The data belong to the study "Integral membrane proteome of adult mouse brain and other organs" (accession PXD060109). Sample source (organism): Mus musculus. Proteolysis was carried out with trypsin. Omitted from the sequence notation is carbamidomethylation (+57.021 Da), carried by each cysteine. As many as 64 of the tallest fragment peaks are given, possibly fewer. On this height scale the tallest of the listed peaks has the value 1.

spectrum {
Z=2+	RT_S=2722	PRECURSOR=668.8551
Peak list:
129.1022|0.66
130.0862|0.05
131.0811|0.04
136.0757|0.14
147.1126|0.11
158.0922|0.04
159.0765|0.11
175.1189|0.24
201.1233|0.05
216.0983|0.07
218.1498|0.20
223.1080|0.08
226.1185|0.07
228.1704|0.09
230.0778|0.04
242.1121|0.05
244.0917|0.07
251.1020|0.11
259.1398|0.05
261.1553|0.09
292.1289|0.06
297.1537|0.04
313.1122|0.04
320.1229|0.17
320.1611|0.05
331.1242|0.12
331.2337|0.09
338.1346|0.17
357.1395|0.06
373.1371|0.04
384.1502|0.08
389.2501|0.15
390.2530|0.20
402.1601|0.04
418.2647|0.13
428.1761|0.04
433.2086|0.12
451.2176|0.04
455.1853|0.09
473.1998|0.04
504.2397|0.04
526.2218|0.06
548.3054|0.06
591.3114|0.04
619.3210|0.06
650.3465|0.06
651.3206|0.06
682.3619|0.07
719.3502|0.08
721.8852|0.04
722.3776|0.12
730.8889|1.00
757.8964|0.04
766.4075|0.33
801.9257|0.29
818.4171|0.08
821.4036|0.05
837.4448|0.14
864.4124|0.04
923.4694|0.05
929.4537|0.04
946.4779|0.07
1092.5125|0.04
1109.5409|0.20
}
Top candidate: VKYQVMNNVNK
Est. probability: 0.90
Formula: C58H97N17O17S
Theoretical neutral mass: 1335.6969 Da
Matched intensity: 24%
Bond coverage: 7 of 10
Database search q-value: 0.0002
From protein: Anoctamin-6 (Ano6, Q6P9J9)
Location: 220-230
Precursor neutral mass: 1335.696 Da
Stretches of unproven order: M6-V9
Assignments:
  129.1022 y1-H2O
  130.0862 y1-NH3
  136.0757 imm Y
  147.1126 y1
  228.1704 b2
  261.1553 y2
  619.3210 y10++
  719.3502 y6
  818.4171 y7
  929.4537 y8-NH3
  946.4779 y8
  1092.5125 y9-NH3
  1109.5409 y9